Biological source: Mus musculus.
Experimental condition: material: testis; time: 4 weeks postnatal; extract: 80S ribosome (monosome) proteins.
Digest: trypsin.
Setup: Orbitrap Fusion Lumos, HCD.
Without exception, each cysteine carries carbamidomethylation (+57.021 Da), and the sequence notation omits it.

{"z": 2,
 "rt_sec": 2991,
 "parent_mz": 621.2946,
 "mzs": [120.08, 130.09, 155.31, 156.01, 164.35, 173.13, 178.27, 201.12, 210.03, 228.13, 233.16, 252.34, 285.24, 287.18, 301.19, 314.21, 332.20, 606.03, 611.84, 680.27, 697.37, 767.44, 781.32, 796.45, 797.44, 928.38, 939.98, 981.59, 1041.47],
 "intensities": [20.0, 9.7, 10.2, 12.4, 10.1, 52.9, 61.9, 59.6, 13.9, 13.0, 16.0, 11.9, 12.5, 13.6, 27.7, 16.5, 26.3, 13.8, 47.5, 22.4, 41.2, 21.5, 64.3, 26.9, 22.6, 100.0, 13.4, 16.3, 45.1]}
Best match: SLLFTCESER
Confidence in the match: good, 90%
Not ruled out: nothing close
Modified residues: only the fixed ones | Formula: C52H84N14O19S | Monoisotopic mass: 1240.5758 Da | Precursor mass error: -0.9 ppm | Intensity explained: 46% | Protein match: Cancer-associated gene 1 protein homolog (Cage1, Q5IR70) | Taxon: Mus musculus | Order taken from the database: S1-L2, C6-R10
Interpreted peaks: y7 928.38; y6 781.32; b2 201.12; a2 173.13; y8 1041.47; y5 680.27; immonium F 120.08; b3 314.21